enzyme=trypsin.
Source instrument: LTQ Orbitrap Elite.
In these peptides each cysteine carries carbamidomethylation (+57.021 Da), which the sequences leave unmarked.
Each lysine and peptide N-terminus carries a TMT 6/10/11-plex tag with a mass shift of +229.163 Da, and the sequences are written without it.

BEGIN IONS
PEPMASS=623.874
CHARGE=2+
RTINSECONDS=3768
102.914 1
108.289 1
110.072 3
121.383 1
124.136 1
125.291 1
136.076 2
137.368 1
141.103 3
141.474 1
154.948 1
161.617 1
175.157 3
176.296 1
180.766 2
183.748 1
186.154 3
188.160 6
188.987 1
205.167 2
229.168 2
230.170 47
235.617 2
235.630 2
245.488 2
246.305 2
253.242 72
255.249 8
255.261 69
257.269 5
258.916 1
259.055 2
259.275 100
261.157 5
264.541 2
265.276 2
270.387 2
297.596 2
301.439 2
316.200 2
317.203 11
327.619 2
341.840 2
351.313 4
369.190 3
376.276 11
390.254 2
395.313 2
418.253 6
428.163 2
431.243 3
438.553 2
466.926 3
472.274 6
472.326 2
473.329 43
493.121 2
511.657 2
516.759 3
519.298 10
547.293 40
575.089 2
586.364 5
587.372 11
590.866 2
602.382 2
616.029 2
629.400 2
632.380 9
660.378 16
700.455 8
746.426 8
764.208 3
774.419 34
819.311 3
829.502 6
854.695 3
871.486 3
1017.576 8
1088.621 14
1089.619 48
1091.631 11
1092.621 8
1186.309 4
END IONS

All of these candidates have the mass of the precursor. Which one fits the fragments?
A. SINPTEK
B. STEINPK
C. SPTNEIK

Answer: B
Matching the b and y ions to the spectrum gives 3 for A, 10 for B and 3 for C.

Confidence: 99%
What each peak is:
230.170: tag ion
317.203: b1
376.276: y1
390.254: a2
418.253: b2
473.329: y2
519.298: a3
547.293: b3
587.372: y3
632.380: a4
660.378: b4
700.455: y4
746.426: a5
774.419: b5
829.502: y5